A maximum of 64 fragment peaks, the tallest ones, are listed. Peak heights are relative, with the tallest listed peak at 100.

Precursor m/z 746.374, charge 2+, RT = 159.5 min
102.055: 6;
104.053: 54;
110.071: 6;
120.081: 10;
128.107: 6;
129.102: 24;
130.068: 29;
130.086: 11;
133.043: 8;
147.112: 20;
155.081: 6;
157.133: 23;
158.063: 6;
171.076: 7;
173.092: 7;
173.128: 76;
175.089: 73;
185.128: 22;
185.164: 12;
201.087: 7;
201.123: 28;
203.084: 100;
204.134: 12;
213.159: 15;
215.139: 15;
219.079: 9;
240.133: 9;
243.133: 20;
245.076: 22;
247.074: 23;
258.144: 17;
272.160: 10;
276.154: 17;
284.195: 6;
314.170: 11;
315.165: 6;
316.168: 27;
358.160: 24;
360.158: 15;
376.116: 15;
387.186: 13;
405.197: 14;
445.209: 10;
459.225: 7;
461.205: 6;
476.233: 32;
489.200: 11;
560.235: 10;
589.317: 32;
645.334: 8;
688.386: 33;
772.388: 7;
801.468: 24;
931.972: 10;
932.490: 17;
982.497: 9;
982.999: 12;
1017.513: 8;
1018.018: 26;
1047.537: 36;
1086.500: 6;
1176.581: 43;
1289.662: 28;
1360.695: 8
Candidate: MALEDMIVLAEEK
Probability correct: 99%
Cleavages seen: 12 of 12
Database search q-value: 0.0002
Neutral mass: 1490.733 Da
Order not fixed by the main ion series: none
Peak labels:
102.055: 6 Imm-E;
104.053: 54 Imm-M;
110.071: 6 ?;
120.081: 10 ?;
128.107: 6 ?;
129.102: 24 y1-H2O;
130.068: 29 ?;
130.086: 11 y1-NH3;
133.043: 8 ?;
147.112: 20 y1;
155.081: 6 ?;
157.133: 23 internal AL-CO;
158.063: 6 ?;
171.076: 7 ?;
173.092: 7 internal AE-CO;
173.128: 76 ?;
175.089: 73 a2;
185.128: 22 internal AL;
185.164: 12 internal IV-CO;
201.087: 7 internal AE;
201.123: 28 ?;
203.084: 100 b2;
204.134: 12 ?;
213.159: 15 internal IV;
215.139: 15 internal LE-CO;
219.079: 9 internal DM-CO;
240.133: 9 ?;
243.133: 20 internal LE;
245.076: 22 internal ED;
247.074: 23 internal DM;
258.144: 17 y2-H2O;
272.160: 10 ?;
276.154: 17 y2;
284.195: 6 internal VLA;
314.170: 11 internal ALE;
315.165: 6 ?;
316.168: 27 b3;
358.160: 24 internal LED;
360.158: 15 internal DMI;
376.116: 15 internal EDM;
387.186: 13 y3-H2O;
405.197: 14 y3;
445.209: 10 b4;
459.225: 7 internal DMIV;
461.205: 6 ?;
476.233: 32 y4;
489.200: 11 internal LEDM;
560.235: 10 b5;
589.317: 32 y5;
645.334: 8 y11++;
688.386: 33 y6;
772.388: 7 ?;
801.468: 24 y7;
931.972: 10 ?;
932.490: 17 ?;
982.497: 9 ?;
982.999: 12 ?;
1017.513: 8 ?;
1018.018: 26 ?;
1047.537: 36 y9;
1086.500: 6 ?;
1176.581: 43 y10;
1289.662: 28 y11;
1360.695: 8 y12

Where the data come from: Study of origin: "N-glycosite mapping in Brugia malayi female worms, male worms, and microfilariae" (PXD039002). Source organism: Brugia malayi. Sample details: material: whole worms; time: adult male; treatment: PNGase F deglycosylation in 18O water; extract: total tryptic peptides (no enrichment). Peptides were produced with trypsin as the protease. Instrument: Q Exactive.